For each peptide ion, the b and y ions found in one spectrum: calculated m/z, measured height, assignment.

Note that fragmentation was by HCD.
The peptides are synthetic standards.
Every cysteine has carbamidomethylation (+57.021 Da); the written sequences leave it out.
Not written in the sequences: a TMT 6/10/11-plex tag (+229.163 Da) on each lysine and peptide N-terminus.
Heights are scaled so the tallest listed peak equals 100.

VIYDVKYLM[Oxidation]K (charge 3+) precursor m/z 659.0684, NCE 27
(628.396; 100) [y6++] (720.413; 35) [b4+] (329.239; 29) [b1+]
(588.873; 24) [b6++] (823.983; 15) [y9++] (376.276; 11) [y1+]
(442.323; 11) [b2+] (670.405; 10) [b7++] (523.311; 8) [y2+]
(578.862; 7) [y5++] (726.947; 7) [b8++] (767.441; 6) [y8++]
(636.395; 5) [y3+] (800.465; 4) [b9++] (605.386; 3) [b3+]
(799.459; 3) [y4+] (685.910; 2) [y7++]

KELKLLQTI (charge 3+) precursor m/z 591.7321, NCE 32
(771.023; 100) [b7++] (706.994; 80) [b6++] (233.150; 60) [y2+]
(593.910; 60) [b4++] (650.452; 60) [b5++] (358.739; 40) [b2++]
(294.218; 20) [b1++] (415.281; 20) [b3++]

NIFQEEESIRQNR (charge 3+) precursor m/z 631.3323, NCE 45
(457.297; 100) [b2+] (344.213; 86) [b1+] (175.119; 58) [y1+]
(604.366; 46) [b3+] (732.424; 25) [b4+] (417.220; 18) [y3+]
(861.467; 13) [b5+] (387.222; 12) [y6++] (451.744; 10) [y7++]
(289.162; 9) [y2+] (516.265; 6) [y8++] (990.509; 6) [b6+]
(1119.552; 5) [b7+] (718.350; 4) [y11++] (773.438; 4) [y6+]
(859.439; 4) [b12++] (644.816; 3) [y10++] (738.388; 3) [b10++]
(774.892; 3) [y12++] (343.706; 2) [y5++] (802.418; 2) [b11++]

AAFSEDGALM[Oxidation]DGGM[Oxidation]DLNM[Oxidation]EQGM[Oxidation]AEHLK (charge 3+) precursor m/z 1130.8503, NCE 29
(978.473; 100) [b8+] (850.414; 98) [b6+] (376.276; 96) [y1+]
(1091.557; 91) [b9+] (626.419; 71) [y3+] (489.360; 64) [y2+]
(1353.619; 41) [b11+] (826.498; 39) [y5+] (1030.555; 37) [y7+]
(519.313; 32) [b3+] (1238.592; 32) [b10+] (755.461; 30) [y4+]
(735.387; 29) [b5+] (907.436; 29) [b7+] (372.244; 25) [b2+]
(301.207; 21) [b1+] (515.781; 17) [y7++] (606.345; 16) [b4+]
(313.713; 14) [y3++] (1019.466; 14) [y16++] (1158.614; 14) [y8+]
(1287.656; 14) [y9+] (1467.662; 14) [b13+] (774.871; 13) [y11++]
(1410.641; 12) [b12+] (717.850; 11) [y10++] (831.413; 11) [y12++]
(579.811; 9) [y8++] (1729.725; 9) [b15+] (973.534; 8) [y6+]
(1548.735; 8) [y11+] (644.332; 7) [y9++] (413.753; 6) [y5++]
(1434.692; 6) [y10+] (1842.809; 6) [b16+] (487.271; 5) [y6++]
(888.927; 5) [y13++] (1614.698; 5) [b14+] (1956.852; 4) [b17+]
(1271.068; 3) [y21++] (1776.846; 3) [y13+] (378.234; 2) [y4++]
(962.444; 2) [y14++]